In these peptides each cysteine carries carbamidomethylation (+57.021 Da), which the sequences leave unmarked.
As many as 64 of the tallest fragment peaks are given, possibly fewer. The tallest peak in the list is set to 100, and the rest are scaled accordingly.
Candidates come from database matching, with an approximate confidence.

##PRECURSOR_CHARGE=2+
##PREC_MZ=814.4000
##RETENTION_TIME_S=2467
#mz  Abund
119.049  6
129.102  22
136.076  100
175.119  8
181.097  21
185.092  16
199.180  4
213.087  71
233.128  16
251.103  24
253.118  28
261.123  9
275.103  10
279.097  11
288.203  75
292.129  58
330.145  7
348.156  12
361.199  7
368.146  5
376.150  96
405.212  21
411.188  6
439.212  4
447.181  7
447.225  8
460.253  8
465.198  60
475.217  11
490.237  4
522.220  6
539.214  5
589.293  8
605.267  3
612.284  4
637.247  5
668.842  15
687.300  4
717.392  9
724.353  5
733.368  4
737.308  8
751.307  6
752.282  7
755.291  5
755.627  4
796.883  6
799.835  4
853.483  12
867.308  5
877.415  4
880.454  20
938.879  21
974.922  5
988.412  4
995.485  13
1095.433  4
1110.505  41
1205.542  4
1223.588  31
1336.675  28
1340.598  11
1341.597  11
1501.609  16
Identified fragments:
  175.119 y_1 +R
  288.203 y_2 +L
  460.253 y_4 +GD
  589.293 y_5 +E
  717.392 y_6 +K
  880.454 y_7 +Y
  995.485 y_8 +D
  1110.505 y_9 +D
  1223.588 y_10 +L
  1336.675 y_11 +L
  668.842 y_11++
  292.129 b_2 +YQ
  405.212 b_3 +L
  1340.598 b_11
  724.353 y_12-NH3++
  275.103 b_2-NH3
  251.103 DY-CO internal
  279.097 DY internal
  522.220 DDYK internal
  136.076 imm Y
  1341.597 b_11 iso1
Candidate: YQLLDDYKEGDLR (99%)
Modifications: none
Elemental formula: C72H110N18O25
Mass error: -2.2 ppm
Explained intensity: 48%
Bonds covered: 10 of 12
Observed mass: 1626.785 Da
Order not fixed by the main ion series: Y1-Q2, G10-D11

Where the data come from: This sample is of Homo sapiens origin. Fragmentation method: HCD.